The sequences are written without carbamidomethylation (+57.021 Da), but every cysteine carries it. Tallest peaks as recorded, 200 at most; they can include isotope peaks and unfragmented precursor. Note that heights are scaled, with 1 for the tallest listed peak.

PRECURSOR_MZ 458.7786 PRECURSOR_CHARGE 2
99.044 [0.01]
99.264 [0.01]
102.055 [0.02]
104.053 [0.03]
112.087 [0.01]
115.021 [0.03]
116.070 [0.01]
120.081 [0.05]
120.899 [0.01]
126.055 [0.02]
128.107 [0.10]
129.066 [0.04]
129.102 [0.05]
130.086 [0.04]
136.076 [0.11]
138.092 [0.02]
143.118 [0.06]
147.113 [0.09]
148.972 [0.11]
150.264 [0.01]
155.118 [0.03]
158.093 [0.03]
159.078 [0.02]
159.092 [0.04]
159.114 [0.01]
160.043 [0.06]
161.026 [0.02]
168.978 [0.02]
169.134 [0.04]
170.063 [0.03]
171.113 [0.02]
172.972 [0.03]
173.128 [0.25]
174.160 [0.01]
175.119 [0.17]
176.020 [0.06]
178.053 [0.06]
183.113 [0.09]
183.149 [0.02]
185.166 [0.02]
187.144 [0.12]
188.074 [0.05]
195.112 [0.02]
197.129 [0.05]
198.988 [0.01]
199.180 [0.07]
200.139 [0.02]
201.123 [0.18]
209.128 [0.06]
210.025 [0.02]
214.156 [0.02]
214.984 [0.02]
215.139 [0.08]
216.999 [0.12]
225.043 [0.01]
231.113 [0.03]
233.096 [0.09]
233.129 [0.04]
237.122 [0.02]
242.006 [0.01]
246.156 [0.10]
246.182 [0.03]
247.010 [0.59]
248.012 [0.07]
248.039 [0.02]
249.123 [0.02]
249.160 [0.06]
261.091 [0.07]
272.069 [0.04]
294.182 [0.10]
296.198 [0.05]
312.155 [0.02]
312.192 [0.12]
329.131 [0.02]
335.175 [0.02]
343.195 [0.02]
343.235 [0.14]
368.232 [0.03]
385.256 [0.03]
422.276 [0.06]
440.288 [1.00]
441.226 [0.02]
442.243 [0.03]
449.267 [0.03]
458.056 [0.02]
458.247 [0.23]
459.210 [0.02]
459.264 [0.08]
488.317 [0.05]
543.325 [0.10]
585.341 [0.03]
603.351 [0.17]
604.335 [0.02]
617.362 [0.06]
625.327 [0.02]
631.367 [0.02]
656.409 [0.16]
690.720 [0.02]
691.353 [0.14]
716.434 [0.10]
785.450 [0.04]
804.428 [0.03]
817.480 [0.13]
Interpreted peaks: 147.113 is y1+ +K, 246.182 is y2+ +V, 343.235 is y3+ +P, 440.288 is y4+ +P, 603.351 is y5+ +Y, 716.434 is y6+ +L, 817.480 is y7+ +T, 201.123 is b2+ +VT, 129.102 is y1-H2O+, 130.086 is y1-NH3+, 422.276 is y4-H2O+, 183.113 is b2-H2O+, 296.198 is b3-H2O+, 173.128 is a2+, 294.182 is int PPV, 136.076 is imm(Y)
Interpretation: VTLYPPVK
Certainty: almost certain, 99%
Other candidates: nothing close
Formula: C45H73N9O11; Theoretical neutral mass: 915.5430 Da; Precursor error: -0.3 ppm; Explained intensity: 37%; Bond coverage: 7 of 7; Precursor neutral mass: 915.543 Da

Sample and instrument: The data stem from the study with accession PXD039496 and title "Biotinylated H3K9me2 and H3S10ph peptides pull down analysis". The sample derives from Mus musculus. Sample details: strain: EGFP-SSC cell line; material: spermatogonial stem cell lysate; time: 48 h differentiation co-culture; extract: biotin-streptavidin peptide pull-down, on-bead digest. Enzyme used for proteolysis: trypsin. Instrument | Orbitrap Fusion Lumos. These are deconvoluted peaks, so an ion of higher charge, the precursor included, can appear at its 1+ m/z.